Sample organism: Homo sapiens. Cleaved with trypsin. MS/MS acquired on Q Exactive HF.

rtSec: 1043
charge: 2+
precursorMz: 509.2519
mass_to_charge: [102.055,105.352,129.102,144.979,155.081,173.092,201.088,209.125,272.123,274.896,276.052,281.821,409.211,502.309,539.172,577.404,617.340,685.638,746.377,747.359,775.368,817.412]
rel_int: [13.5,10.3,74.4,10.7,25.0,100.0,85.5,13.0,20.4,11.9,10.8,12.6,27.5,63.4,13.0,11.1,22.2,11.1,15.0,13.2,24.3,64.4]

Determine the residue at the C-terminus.
Lysine, i.e. K.

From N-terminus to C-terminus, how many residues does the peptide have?
The peptide has 9 residues.

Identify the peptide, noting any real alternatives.
AEAEDARQK
Confidence: high

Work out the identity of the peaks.
a2 = 173.092; b2 = 201.088; y1-H2O = 129.102; y7 = 817.412; y4 = 502.309; y7 2+ = 409.211; y5 = 617.340; b3 = 272.123; y6 = 746.377; immonium E = 102.055